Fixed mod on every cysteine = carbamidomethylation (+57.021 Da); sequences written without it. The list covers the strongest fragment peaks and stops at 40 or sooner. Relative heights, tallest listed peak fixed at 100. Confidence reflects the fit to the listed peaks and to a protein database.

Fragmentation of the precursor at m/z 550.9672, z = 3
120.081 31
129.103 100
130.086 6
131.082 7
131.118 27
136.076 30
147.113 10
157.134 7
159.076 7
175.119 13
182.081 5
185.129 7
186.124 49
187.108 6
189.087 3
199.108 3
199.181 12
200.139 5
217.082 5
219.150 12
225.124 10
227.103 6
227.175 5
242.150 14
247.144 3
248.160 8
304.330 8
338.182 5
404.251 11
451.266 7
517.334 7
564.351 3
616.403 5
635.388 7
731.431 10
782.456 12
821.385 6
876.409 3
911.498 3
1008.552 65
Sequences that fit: {"IQSEGKPEFALLYR": 0.99}
Calculated monoisotopic mass: 1649.8777 Da; Precursor error: +1.2 ppm; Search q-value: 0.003; Order taken from the database: I1-Q2, S3-K6
Fragment matches:
120.081 31 F immonium
129.103 100 unassigned
130.086 6 unassigned
131.082 7 unassigned
131.118 27 unassigned
136.076 30 Y immonium
147.113 10 unassigned
157.134 7 unassigned
159.076 7 unassigned
175.119 13 y1
182.081 5 unassigned
185.129 7 unassigned
186.124 49 unassigned
187.108 6 unassigned
189.087 3 unassigned
199.108 3 unassigned
199.181 12 unassigned
200.139 5 unassigned
217.082 5 unassigned
219.150 12 unassigned
225.124 10 b2-NH3
227.103 6 unassigned
227.175 5 unassigned
242.150 14 b2
247.144 3 unassigned
248.160 8 unassigned
304.330 8 unassigned
338.182 5 y2
404.251 11 unassigned
451.266 7 y3
517.334 7 unassigned
564.351 3 y4
616.403 5 unassigned
635.388 7 y5
731.431 10 unassigned
782.456 12 y6
821.385 6 unassigned
876.409 3 unassigned
911.498 3 y7
1008.552 65 y8

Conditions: The protease used was trypsin. For these measurements the instrument was Q Exactive.